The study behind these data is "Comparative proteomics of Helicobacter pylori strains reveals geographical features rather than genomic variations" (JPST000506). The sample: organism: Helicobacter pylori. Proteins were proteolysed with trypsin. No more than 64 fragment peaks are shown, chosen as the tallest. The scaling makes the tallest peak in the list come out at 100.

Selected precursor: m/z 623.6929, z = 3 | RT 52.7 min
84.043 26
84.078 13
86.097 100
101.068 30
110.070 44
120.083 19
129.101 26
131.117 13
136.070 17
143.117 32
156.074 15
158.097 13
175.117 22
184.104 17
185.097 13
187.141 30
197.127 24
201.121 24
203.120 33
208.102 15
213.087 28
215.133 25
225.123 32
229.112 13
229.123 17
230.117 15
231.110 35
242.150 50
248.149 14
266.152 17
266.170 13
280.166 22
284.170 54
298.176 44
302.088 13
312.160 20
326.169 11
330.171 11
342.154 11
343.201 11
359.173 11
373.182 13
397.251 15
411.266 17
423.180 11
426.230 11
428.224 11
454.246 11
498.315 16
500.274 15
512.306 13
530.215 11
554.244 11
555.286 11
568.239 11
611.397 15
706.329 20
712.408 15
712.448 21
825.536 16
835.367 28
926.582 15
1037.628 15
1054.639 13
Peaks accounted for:
284.170  y2 +HK
397.251  y3 +I
498.315  y4 +T
611.397  y5 +L
712.448  y6 +T
825.536  y7 +I
926.582  y8 +T
1054.639  y9 +Q
242.150  b2 +LQ
1037.628  y9-NH3
225.123  b2-NH3
454.246  b4-H2O
312.160  VET-H2O internal
330.171  VET internal
343.201  TLQ internal
86.097  immonium L/I
110.070  immonium H
What it could be:
1) LQMVETLQTITLTIHK 0.99
Molecular formula: C83H145N21O25S
Theoretical neutral mass: 1868.0441 Da
Precursor error: +6.8 ppm
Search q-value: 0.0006
Protein match: Large ribosomal subunit protein bL9 (rplI, P56035)
Protein positions: 66-81
Organism: Helicobacter pylori
Order not shown by the fragments: L1-Q2, M3-L7, H15-K16